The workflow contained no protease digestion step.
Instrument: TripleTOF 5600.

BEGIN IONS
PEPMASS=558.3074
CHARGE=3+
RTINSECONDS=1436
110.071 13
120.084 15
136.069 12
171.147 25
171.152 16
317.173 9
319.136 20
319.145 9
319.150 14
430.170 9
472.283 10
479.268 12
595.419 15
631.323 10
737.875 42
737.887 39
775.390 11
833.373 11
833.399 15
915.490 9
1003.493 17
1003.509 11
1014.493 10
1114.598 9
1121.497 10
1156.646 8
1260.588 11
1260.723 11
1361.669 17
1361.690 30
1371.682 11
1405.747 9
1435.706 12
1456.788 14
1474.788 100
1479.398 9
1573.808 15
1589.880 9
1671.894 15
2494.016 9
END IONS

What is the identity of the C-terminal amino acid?
Residue: tyrosine (Y).

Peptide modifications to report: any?
Modifications to report: none.

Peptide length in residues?
Length: 15 residues.

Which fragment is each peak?
319.14 = y2; 631.32 = y5; 833.37 = y7; 1003.49 = y9; 1260.59 = y11; 1361.67 = y12; 1474.79 = y13; 737.88 = y13^2; 1573.81 = y14; 430.17 = y3-NH3; 1456.79 = y13-H2O; 737.89 = b14-NH3^2; 171.15 = a2; 110.07 = Imm-H

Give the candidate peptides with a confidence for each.
- VVITEKGISDLAQHY: very strong

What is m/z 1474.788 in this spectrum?
The ion observed at m/z 1474.788 is y13. It represents the last 13 residues (ITEKGISDLAQHY), charge 1+.

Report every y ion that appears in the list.
y2, y5, y7, y9, y11, y12, y13 and y14.

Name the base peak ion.
Ion: y13. m/z: 1474.788. Corresponds to the last 13 residues (ITEKGISDLAQHY), charge 1+.

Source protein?
T-complex protein 1 subunit gamma (CCT3, P49368), residues 289 to 303.